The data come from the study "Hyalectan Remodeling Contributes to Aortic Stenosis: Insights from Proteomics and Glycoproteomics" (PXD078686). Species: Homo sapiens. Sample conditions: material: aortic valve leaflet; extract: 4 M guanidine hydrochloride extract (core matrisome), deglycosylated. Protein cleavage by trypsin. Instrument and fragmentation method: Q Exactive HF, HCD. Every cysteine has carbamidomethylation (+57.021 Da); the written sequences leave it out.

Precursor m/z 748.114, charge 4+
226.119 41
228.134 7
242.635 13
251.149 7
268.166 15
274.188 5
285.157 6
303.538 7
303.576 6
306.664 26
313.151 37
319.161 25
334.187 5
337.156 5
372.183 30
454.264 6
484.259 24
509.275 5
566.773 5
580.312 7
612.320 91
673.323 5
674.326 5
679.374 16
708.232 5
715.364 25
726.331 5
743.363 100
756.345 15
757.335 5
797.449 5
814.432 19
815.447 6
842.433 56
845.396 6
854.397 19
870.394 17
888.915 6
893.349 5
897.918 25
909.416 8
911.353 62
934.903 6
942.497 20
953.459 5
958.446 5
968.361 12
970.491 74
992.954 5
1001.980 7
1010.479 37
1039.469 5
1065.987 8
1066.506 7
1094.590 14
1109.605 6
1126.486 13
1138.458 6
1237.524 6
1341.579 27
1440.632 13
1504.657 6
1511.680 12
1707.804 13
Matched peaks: 226.119 [internal-QP], 228.134 [internal-VQ], 242.635 [b4^2], 268.166 [internal-PVA], 306.664 [b5^2], 313.151 [internal-PQS], 319.161 [y3], 372.183 [b6^2], 454.264 [internal-PVAVS], 484.259 [b4], 509.275 [internal-PQSPV], 580.312 [internal-PQSPVA], 612.320 [b5], 708.232 [internal-PGCYDN[+0.9840]], 715.364 [a6], 726.331 [b6-NH3], 743.363 [b6], 756.345 [y14^2], 814.432 [a7], 842.433 [b7], 845.396 [y16-H2O^2], 854.397 [y16^2], 888.915 [y17-H2O^2], 893.349 [y8-H2O], 897.918 [y17^2], 911.353 [y8], 942.497 [a8], 953.459 [b8-NH3], 970.491 [b8], 1010.479 [y19^2], 1065.987 [y20-NH3^2], 1126.486 [y10], 1237.524 [y11-NH3], 1341.579 [y12], 1440.632 [y13], 1511.680 [y14], 1707.804 [y16]
Possible peptides:
1) RQAQQMVQPQSPVAVSQSKPGCYDN[+0.9840]GK 0.95
Modifications: deamidation on N25; Formula: C124H201N39O43S2; Calculated monoisotopic mass: 2988.4182 Da; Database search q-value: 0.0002; From protein: Fibronectin (FN1, P02751); Protein's organism: Homo sapiens; Residues the ladder does not order: R1-Q4, P9-Q10, P12-V13, S16-Q17, S18-K19, P20-D24, N25-K27